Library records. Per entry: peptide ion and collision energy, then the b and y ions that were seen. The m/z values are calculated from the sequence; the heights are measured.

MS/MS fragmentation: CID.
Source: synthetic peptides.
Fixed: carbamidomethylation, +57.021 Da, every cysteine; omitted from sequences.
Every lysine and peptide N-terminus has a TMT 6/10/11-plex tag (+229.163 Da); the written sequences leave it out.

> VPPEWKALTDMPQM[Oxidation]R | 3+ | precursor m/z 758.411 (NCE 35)
329.239	185	b1
598.366	37	b6 2+
633.884	111	b7 2+
652.387	74	b4
678.306	370	y5
690.426	37	b8 2+
798.464	999	b10 2+
811.423	74	y11 2+
863.984	111	b11 2+
972.997	592	y14 2+

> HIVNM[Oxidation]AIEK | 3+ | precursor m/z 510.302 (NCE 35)
309.705	30	y3 2+
347.216	70	b4 2+
367.229	20	b1
376.276	230	y1
418.741	30	y5 2+
420.734	699	b5 2+
456.252	999	b6 2+
475.763	110	y6 2+
480.313	60	b2
505.318	380	y2
577.315	250	b8 2+
579.382	120	b3
581.839	10	y8 2+
618.402	290	y3
689.440	110	y4
693.424	40	b4
840.460	20	b5
911.497	50	b6

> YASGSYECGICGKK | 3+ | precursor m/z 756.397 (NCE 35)
367.270	29	y2 2+
376.276	285	y1
393.234	371	b1
395.781	143	y3 2+
464.271	285	b2
475.797	342	y4 2+
532.339	143	y5 2+
551.303	171	b3
560.849	342	y6 2+
608.324	143	b4
640.865	999	y7 2+
695.356	314	b5
705.386	257	y8 2+
733.534	143	y2
786.918	200	y9 2+
790.555	400	y3
830.434	285	y10 2+
858.419	571	b6
902.460	970	y12 2+
937.979	771	y13 2+
946.458	571	b13 2+
950.586	685	y4
987.462	514	b7
1063.670	86	y5
1120.691	200	y6
1147.493	114	b8
1204.514	285	b9
1280.722	86	y7
1317.598	171	b10
1409.765	57	y8
1477.629	57	b11

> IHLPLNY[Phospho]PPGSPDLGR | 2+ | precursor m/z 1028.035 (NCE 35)
343.254	210	b1
345.224	240	y3
399.709	10	y8 2+
460.251	20	y4
480.313	400	b2
557.304	170	y5
569.750	10	y10 2+
593.397	739	b3
626.772	40	y11 2+
644.336	80	y6
683.314	20	y12 2+
690.450	20	b4
701.358	50	y7
731.840	70	y13 2+
749.886	50	b11 2+
788.382	10	y14 2+
798.410	100	y8
803.534	130	b5
856.911	80	y15 2+
895.463	410	y9
912.468	20	b14 2+
917.577	120	b6
940.979	130	b15 2+
1138.493	100	y10
1160.607	380	b7
1252.536	100	y11
1257.659	50	b8
1354.712	10	b9
1365.620	210	y12
1411.734	110	b10
1462.673	999	y13
1498.766	50	b11
1575.757	120	y14
1595.818	20	b12
1710.845	280	b13
1712.816	150	y15
1823.929	40	b14
1880.951	30	b15

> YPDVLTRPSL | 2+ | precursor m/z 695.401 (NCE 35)
316.187	60	y3
393.234	509	b1
472.288	20	y4
490.286	10	b2
499.287	10	y9 2+
537.811	519	b7 2+
573.336	50	y5
586.337	20	b8 2+
605.313	939	b3
629.853	100	b9 2+
704.382	100	b4
785.488	989	y7
817.466	150	b5
900.515	50	y8
918.513	60	b6
997.568	999	y9
1074.615	20	b7

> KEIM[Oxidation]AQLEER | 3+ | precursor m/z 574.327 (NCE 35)
304.162	555	y2
358.739	333	b2 2+
415.281	111	b3 2+
588.347	111	b6 2+
644.889	111	b7 2+
709.410	999	b8 2+
773.931	222	b9 2+

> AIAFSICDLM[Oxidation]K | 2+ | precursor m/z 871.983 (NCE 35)
301.207	280	b1
376.276	450	y1
414.291	559	b2
456.230	50	y5 2+
485.328	669	b3
512.772	20	y6 2+
523.311	100	y2
629.822	20	y8 2+
632.397	509	b4
636.395	729	y3
665.341	10	y9 2+
719.429	400	b5
721.883	40	y10 2+
751.422	180	y4
832.513	280	b6
911.453	420	y5
992.544	110	b7
1024.537	170	y6
1107.571	999	b8
1111.569	390	y7
1220.655	220	b9
1258.637	370	y8
1329.674	350	y9
1367.690	120	b10
1442.758	180	y10